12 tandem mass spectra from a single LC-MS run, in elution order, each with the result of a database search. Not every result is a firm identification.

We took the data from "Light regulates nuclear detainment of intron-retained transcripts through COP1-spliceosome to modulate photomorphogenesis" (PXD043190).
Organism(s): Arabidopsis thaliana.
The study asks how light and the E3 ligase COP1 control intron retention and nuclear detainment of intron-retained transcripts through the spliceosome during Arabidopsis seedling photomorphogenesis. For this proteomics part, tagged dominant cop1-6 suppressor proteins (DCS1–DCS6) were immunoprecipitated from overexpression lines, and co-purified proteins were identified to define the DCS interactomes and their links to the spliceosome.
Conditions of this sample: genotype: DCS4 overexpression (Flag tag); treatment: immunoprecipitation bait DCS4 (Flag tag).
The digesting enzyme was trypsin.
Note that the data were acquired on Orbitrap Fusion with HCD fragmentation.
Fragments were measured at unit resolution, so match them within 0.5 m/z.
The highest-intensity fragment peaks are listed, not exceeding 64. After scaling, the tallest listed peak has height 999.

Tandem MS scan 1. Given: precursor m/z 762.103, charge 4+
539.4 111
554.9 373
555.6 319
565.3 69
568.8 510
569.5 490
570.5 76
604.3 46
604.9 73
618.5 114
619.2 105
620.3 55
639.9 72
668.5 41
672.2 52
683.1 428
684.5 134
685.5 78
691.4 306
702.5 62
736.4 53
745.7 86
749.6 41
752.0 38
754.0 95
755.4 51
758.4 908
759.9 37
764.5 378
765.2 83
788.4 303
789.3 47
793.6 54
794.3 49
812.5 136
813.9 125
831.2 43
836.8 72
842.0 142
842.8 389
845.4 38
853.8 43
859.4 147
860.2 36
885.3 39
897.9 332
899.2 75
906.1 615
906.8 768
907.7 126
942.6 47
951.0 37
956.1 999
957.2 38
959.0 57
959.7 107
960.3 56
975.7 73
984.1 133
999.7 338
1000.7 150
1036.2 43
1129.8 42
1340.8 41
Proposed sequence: PAFRPDSGGGGHVQGERPNPGYGSESGYGR (prob. 90%)
Bond coverage: 13 of 29 | Observed mass: 3044.383 Da
Annotated peaks: 539.4 -> y5; 668.5 -> y6; 812.5 -> y8; 975.7 -> y9; 1340.8 -> y13; 842.0 -> y16++; 906.1 -> y17++; 788.4 -> y24+++; 684.5 -> b6; 942.6 -> b10; 999.7 -> b11; 568.8 -> b12++; 618.5 -> b13++; 853.8 -> b17++; 959.0 -> b19++; 1036.2 -> b21++; 691.4 -> b21+++; 745.7 -> b22+++; 764.5 -> b23+++; 569.5 -> b5 or b17+++; 685.5 -> b6 13C; 1000.7 -> b11 13C

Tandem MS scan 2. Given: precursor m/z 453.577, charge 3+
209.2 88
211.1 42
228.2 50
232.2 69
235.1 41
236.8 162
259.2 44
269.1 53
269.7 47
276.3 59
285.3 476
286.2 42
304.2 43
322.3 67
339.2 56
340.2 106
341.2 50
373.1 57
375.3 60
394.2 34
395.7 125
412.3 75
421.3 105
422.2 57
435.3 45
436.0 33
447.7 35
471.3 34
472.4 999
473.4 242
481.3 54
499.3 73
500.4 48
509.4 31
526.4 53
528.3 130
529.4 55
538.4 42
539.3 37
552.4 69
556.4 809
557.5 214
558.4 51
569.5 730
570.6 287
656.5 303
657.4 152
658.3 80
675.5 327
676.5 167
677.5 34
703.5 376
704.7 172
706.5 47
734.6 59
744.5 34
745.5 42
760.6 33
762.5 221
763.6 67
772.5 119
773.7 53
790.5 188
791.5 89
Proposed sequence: RAPSSGFSPPVTR (prob. 99%)
Bond coverage: 9 of 12 | Observed mass: 1357.709 Da
Annotated peaks: 276.3 -> y2; 375.3 -> y3; 472.4 -> y4; 236.8 -> y4++; 569.5 -> y5; 285.3 -> y5++; 656.5 -> y6; 228.2 -> b2; 412.3 -> b4; 499.3 -> b5; 556.4 -> b6; 703.5 -> b7; 790.5 -> b8; 395.7 -> b8++; 552.4 -> y5-NH3; 481.3 -> b5-H2O; 538.4 -> b6-H2O; 772.5 -> b8-H2O; 473.4 -> y4 13C; 557.5 -> b6 13C; 570.6 -> y5 13C; 657.4 -> y6 13C; 773.7 -> b8-H2O 13C; 791.5 -> b8 13C

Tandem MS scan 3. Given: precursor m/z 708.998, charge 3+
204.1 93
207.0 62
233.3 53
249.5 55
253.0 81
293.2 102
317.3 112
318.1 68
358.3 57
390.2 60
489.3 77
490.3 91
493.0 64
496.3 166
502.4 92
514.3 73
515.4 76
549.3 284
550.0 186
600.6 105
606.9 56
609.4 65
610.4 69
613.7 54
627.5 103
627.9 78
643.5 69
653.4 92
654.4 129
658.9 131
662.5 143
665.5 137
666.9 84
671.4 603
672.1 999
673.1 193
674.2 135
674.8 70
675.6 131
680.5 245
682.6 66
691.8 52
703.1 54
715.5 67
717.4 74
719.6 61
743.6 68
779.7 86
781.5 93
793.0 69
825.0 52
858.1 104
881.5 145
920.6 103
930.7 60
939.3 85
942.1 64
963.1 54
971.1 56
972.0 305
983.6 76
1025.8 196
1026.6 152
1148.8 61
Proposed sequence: SPYEYHHDLGM(+15.99)NYTLIR (prob. 90%)
Bond coverage: 10 of 16 | Observed mass: 2123.972 Da
Annotated peaks: 502.4 -> y4; 665.5 -> y5; 390.2 -> y6++; 983.6 -> y8; 549.3 -> y9++; 674.8 -> y11++; 743.6 -> y12++; 496.3 -> y12+++; 825.0 -> y13++; 971.1 -> y15++; 515.4 -> b8++; 600.6 -> b10++

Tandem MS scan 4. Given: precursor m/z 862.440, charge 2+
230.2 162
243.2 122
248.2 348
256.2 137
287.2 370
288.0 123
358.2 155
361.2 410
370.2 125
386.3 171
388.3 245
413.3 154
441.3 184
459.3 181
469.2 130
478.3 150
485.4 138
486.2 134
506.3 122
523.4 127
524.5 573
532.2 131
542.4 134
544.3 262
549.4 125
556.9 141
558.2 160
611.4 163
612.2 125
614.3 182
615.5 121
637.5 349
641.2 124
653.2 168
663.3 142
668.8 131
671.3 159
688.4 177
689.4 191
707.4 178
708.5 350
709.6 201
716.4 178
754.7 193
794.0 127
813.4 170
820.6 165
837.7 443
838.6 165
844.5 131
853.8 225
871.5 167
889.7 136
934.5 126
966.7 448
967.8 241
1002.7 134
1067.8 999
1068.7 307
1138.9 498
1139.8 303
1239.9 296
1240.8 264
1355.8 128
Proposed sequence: VVGGGDTATEEALYLTK (prob. 99%)
Bond coverage: 12 of 16 | Observed mass: 1722.865 Da
Annotated peaks: 248.2 -> y2; 361.2 -> y3; 524.5 -> y4; 637.5 -> y5; 708.5 -> y6; 837.7 -> y7; 966.7 -> y8; 1067.8 -> y9; 1138.9 -> y10; 1239.9 -> y11; 256.2 -> b3; 370.2 -> b5; 485.4 -> b6; 230.2 -> y2-H2O; 820.6 -> y7-NH3; 853.8 -> p-H2O++; 709.6 -> y6 13C; 838.6 -> y7 13C; 967.8 -> y8 13C; 1068.7 -> y9 13C; 1139.8 -> y10 13C; 1240.8 -> y11 13C

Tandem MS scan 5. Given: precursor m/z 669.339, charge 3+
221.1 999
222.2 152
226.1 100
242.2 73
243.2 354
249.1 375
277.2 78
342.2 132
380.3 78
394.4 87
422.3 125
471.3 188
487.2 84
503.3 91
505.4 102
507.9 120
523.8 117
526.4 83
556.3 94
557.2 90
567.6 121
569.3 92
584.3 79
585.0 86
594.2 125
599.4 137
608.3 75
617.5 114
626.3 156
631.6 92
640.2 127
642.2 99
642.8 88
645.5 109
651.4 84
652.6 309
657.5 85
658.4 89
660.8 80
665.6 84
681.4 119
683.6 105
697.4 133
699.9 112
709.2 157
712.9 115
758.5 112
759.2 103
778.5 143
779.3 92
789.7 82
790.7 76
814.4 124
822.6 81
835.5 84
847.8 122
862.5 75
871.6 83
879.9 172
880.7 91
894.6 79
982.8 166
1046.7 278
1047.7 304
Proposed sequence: unknown
Observed mass: 2004.995 Da

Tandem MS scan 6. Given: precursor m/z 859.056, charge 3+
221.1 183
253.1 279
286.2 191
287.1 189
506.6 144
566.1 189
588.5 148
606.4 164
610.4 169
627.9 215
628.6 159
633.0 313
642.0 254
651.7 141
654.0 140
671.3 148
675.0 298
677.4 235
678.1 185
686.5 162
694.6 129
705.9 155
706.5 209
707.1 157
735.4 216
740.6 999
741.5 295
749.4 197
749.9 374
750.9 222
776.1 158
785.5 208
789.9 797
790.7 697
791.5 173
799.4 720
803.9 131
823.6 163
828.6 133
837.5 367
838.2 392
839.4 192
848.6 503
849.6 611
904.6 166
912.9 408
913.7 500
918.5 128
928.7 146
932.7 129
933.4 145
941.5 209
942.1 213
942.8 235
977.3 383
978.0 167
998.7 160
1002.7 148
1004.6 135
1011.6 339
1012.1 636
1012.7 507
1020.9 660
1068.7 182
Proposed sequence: DDDGHGTHTSSTAAGSVVEGASLLGYA (prob. 90%)
Bond coverage: 11 of 26 | Observed mass: 2574.146 Da
Annotated peaks: 253.1 -> y2; 694.6 -> y7; 606.4 -> b12++; 642.0 -> b13++; 677.4 -> b14++; 705.9 -> b15++; 749.4 -> b16++; 848.6 -> b18++; 566.1 -> b18+++; 912.9 -> b19++; 941.5 -> b20++; 977.3 -> b21++; 1020.9 -> b22++; 633.0 -> b13-H2O++; 789.9 -> b17-H2O++; 1011.6 -> b22-H2O++

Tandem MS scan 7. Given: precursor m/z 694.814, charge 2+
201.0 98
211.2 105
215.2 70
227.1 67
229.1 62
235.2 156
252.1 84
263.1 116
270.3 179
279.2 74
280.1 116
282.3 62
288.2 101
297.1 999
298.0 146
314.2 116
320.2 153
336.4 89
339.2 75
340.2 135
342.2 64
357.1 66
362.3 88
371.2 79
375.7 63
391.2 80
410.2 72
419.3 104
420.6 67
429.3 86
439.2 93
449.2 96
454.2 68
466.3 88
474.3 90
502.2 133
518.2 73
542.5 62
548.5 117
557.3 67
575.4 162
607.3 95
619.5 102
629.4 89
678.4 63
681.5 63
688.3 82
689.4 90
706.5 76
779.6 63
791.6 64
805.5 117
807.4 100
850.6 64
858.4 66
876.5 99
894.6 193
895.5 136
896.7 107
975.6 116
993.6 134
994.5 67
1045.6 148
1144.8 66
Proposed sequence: SSLSAEGFDVVYD (prob. 99%)
Bond coverage: 6 of 12 | Observed mass: 1387.613 Da
Annotated peaks: 297.1 -> y2; 288.2 -> b3; 575.4 -> b6; 779.6 -> b8; 894.6 -> b9; 993.6 -> b10; 279.2 -> y2-H2O; 270.3 -> b3-H2O; 357.1 -> b4-H2O; 557.3 -> b6-H2O; 876.5 -> b9-H2O; 975.6 -> b10-H2O; 895.5 -> b9 13C; 994.5 -> b10 13C

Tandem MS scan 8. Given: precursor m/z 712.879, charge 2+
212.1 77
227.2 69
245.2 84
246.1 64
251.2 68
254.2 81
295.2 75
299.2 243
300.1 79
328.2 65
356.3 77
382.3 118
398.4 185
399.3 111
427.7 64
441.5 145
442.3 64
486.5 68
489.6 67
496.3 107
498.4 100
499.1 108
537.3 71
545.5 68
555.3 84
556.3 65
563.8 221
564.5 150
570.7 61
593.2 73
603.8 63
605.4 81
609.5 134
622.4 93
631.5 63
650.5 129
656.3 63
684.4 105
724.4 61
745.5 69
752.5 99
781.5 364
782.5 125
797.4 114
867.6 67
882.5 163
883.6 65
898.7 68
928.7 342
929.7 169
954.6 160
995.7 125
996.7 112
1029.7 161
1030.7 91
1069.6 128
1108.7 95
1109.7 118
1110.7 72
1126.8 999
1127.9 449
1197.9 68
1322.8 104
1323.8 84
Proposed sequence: LANPTFGDLNHLI (prob. 99%)
Bond coverage: 9 of 12 | Observed mass: 1423.743 Da
Annotated peaks: 245.2 -> y2; 382.3 -> y3; 496.3 -> y4; 609.5 -> y5; 724.4 -> y6; 781.5 -> y7; 928.7 -> y8; 1029.7 -> y9; 1126.8 -> y10; 563.8 -> y10++; 299.2 -> b3; 227.2 -> y2-H2O; 1108.7 -> y10-H2O; 1109.7 -> y10-NH3; 684.4 -> b7-NH3; 782.5 -> y7 13C; 1030.7 -> y9 13C; 1110.7 -> y10-NH3 13C; 1127.9 -> y10 13C

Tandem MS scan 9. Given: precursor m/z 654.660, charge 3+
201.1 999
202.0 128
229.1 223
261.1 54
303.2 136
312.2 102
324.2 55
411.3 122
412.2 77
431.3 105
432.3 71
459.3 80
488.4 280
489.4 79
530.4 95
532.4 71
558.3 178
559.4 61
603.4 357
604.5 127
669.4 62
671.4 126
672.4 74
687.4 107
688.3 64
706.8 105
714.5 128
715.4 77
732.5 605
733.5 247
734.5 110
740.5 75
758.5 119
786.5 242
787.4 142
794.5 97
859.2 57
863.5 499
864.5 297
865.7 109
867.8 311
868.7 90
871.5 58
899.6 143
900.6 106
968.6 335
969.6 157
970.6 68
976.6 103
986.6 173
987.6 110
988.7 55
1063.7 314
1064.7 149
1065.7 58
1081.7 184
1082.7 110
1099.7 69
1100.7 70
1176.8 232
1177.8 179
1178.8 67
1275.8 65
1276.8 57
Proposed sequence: DLFSSHVLSLMEN(+0.98)GQGVK (prob. 95%)
Bond coverage: 12 of 17 | Observed mass: 1960.958 Da
Annotated peaks: 303.2 -> y3; 431.3 -> y4; 488.4 -> y5; 603.4 -> y6; 732.5 -> y7; 863.5 -> y8; 976.6 -> y9; 1063.7 -> y10; 1176.8 -> y11; 1275.8 -> y12; 706.8 -> y13++; 867.8 -> y16++; 687.4 -> b6; 786.5 -> b7; 899.6 -> b8; 986.6 -> b9; 1099.7 -> b10; 714.5 -> y7-H2O; 669.4 -> b6-H2O; 968.6 -> b9-H2O; 671.4 -> b12-H2O++; 201.1 -> a2; 758.5 -> a7; 871.5 -> a8; 489.4 -> y5 13C; 604.5 -> y6 13C; 733.5 -> y7 13C; 787.4 -> b7 13C; 864.5 -> y8 13C; 900.6 -> b8 13C; 969.6 -> b9-H2O 13C; 987.6 -> b9 13C; 1064.7 -> y10 13C; 1177.8 -> y11 13C; 1276.8 -> y12 13C

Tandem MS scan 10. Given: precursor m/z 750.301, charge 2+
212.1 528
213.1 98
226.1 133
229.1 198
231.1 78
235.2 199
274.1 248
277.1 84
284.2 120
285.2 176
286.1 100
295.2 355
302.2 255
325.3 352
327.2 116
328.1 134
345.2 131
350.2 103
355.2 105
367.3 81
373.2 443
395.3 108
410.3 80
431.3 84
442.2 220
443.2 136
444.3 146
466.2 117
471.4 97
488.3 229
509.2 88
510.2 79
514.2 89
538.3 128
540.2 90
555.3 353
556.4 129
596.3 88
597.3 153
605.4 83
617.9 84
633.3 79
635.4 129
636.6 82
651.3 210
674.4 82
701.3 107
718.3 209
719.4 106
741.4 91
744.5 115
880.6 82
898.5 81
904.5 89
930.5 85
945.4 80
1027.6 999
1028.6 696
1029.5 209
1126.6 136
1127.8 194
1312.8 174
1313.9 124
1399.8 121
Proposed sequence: DDPNLYGEWDFE (prob. 99%)
Bond coverage: 8 of 11 | Observed mass: 1498.587 Da
Annotated peaks: 295.2 -> y2; 410.3 -> y3; 596.3 -> y4; 945.4 -> y7; 231.1 -> b2; 328.1 -> b3; 442.2 -> b4; 555.3 -> b5; 718.3 -> b6; 904.5 -> b8; 277.1 -> y2-H2O; 538.3 -> b5-NH3; 701.3 -> b6-NH3; 741.4 -> p-H2O++; 556.4 -> b5 13C; 719.4 -> b6 13C

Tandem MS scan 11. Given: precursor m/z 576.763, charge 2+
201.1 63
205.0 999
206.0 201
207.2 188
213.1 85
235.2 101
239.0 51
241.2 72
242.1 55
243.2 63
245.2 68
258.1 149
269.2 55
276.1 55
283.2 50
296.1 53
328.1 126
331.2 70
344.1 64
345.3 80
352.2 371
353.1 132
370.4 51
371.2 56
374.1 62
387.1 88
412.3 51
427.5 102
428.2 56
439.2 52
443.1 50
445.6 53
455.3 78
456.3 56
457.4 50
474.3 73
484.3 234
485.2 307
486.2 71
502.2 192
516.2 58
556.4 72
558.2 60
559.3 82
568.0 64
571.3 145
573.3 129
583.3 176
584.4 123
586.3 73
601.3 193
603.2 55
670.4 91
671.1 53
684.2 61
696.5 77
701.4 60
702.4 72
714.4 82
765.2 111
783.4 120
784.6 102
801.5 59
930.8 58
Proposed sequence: QEEDVLSFW (prob. 99%)
Bond coverage: 7 of 8 | Observed mass: 1151.511 Da
Annotated peaks: 205.0 -> y1; 352.2 -> y2; 439.2 -> y3; 258.1 -> b2; 387.1 -> b3; 502.2 -> b4; 601.3 -> b5; 714.4 -> b6; 801.5 -> b7; 241.2 -> b2-NH3; 484.3 -> b4-H2O; 485.2 -> b4-NH3; 583.3 -> b5-H2O; 696.5 -> b6-H2O; 783.4 -> b7-H2O; 573.3 -> a5; 486.2 -> b4-NH3 13C

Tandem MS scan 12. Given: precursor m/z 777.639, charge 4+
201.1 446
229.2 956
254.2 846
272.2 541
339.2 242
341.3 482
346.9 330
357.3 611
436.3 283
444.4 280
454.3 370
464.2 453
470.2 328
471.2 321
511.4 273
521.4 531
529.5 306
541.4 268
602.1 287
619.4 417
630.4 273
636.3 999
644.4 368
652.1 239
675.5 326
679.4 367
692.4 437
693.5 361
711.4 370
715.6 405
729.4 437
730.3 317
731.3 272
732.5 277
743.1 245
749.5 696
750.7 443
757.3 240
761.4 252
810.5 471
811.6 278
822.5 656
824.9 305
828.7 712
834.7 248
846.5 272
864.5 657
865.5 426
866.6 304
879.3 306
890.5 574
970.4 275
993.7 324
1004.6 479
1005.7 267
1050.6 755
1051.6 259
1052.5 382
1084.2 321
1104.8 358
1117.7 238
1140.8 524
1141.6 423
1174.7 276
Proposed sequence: ISALSEAGVIYVMTHDSIGLGEDGPTHQPI (prob. 90%)
Bond coverage: 10 of 29 | Observed mass: 3106.527 Da
Annotated peaks: 229.2 -> y2; 357.3 -> y3; 692.4 -> y6; 346.9 -> y6++; 749.5 -> y7; 864.5 -> y8; 1050.6 -> y10; 1084.2 -> y20++; 1140.8 -> y21++; 272.2 -> b3; 729.4 -> b8; 339.2 -> y3-H2O; 732.5 -> y7-NH3; 846.5 -> y8-H2O; 254.2 -> b3-H2O; 810.5 -> b9-H2O; 444.4 -> a5; 750.7 -> y7 13C; 811.6 -> b9-H2O 13C; 865.5 -> y8 13C; 1051.6 -> y10 13C